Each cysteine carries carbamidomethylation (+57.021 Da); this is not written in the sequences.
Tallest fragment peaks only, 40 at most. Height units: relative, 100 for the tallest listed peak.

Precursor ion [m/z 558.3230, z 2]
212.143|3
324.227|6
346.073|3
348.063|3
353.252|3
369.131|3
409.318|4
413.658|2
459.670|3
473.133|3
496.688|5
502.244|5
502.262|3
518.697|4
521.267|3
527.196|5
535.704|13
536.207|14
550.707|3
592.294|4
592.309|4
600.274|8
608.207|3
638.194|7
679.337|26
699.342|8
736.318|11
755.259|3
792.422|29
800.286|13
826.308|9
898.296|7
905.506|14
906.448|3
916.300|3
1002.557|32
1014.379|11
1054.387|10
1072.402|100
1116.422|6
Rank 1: IPLISATGSTR [firm, 99%]
Error: -2.8 ppm | Explained intensity: 29% | Bonds covered: 6 of 10 | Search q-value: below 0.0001 | Order not fixed by the main ion series: T7-R11
Assigned peaks: 521.267 (y(5)) | 592.309 (y(6) +A) | 679.337 (y(7) +S) | 792.422 (y(8) +I) | 905.506 (y(9) +L) | 1002.557 (y(10) +P) | 324.227 (b(3) +IPL)

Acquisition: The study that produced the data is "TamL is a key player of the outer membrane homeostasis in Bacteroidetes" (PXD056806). The origin of the sample is Flavobacterium johnsoniae. Conditions of this sample: medium: CYE medium. Proteins were digested with trypsin. Acquired on timsTOF Pro.